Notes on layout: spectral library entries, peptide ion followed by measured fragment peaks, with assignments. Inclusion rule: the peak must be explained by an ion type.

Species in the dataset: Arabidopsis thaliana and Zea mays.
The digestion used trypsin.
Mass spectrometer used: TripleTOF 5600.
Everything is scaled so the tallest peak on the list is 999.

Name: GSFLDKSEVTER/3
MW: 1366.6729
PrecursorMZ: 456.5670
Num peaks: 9
120.079 337 imm(F)
175.124 333 y(1)
274.129 337 b(3)-H2O
482.242 999 b(9)++
504.264 333 y(4)
538.787 888 y(9)++
612.327 888 y(10)++
720.345 779 y(6)
963.497 333 b(9)
Posterior probability: 0.99

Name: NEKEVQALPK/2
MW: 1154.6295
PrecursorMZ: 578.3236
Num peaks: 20
216.104 149 a(2)
226.159 259 y(2)-H2O
227.142 259 y(2)-NH3
244.161 461 y(2)
428.289 302 y(4)
456.774 263 y(8)++
501.239 300 b(4)
556.344 226 y(5)
569.317 200 parent-H2O++
569.818 398 parent-NH3++
583.278 199 b(5)-NH3
655.428 312 y(6)
728.357 100 b(6)
782.364 150 b(7)-NH3
784.461 999 y(7)
799.385 309 b(7)
912.473 425 b(8)
912.544 722 y(8)
1024.602 200 y(9)-NH3
1041.624 100 y(9)
Posterior probability: 0.99